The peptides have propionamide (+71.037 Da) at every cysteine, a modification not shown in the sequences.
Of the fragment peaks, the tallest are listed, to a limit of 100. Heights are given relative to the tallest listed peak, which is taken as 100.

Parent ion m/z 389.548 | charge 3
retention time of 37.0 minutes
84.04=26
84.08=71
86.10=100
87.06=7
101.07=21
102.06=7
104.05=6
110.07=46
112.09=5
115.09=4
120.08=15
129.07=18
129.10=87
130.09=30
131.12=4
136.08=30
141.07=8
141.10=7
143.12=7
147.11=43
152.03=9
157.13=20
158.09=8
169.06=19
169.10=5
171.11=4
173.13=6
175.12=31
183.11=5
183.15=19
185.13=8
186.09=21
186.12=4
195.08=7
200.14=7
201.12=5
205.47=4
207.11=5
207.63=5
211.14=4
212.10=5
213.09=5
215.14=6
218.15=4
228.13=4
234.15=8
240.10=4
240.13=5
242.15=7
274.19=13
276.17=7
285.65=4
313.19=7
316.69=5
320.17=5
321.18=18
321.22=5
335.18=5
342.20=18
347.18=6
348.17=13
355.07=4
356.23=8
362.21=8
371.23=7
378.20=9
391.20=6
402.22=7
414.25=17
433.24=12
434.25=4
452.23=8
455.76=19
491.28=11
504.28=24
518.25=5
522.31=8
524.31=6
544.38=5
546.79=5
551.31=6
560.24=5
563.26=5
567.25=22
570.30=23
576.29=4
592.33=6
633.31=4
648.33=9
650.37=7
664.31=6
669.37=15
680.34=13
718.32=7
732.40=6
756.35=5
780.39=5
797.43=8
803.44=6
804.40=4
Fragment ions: [(147.11, "y1 +K"), (218.15, "y2 +A"), (362.21, "y4 +GS"), (433.24, "y5 +A"), (570.30, "y6 +H"), (285.65, "y6++"), (669.37, "y7 +V"), (335.18, "y7++"), (797.43, "y8 +Q"), (455.76, "y9++ +L"), (491.28, "y10++ +A"), (186.09, "b2 +GQ"), (129.10, "y1-H2O"), (130.09, "y1-NH3"), (200.14, "y2-H2O"), (201.12, "y2-NH3"), (546.79, "y11-NH3++"), (169.06, "b2-NH3"), (240.10, "b3-NH3"), (158.09, "a2"), (313.19, "int QAL"), (84.04, "immonium Q-NH3"), (84.08, "immonium K-NH3"), (86.10, "immonium L/I"), (101.07, "immonium Q"), (110.07, "immonium H")]
Call: GQALQVHAGSAK
ID confidence: 99%
Modifications: none | Molecular formula: C49H83N17O16 | Monoisotopic mass: 1165.6204 Da | Backbone bonds with an ion: 9 of 11 | From protein: Peroxisomal 2,4-dienoyl-CoA reductase [(3E)-enoyl-CoA-producing] (DECR2, Q9NUI1) | Organism: Homo sapiens | Order not shown by the fragments: G1-Q2, G9-S10

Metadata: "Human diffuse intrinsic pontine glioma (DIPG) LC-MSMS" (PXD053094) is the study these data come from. Biological source: Homo sapiens. The sample: material: anti-Flag immunoprecipitate from whole-cell lysate; extract: Flag affinity pull-down, SDS-PAGE gel bands. Proteolysis was carried out with trypsin. Mass spectrometer Q Exactive HF, fragmentation HCD.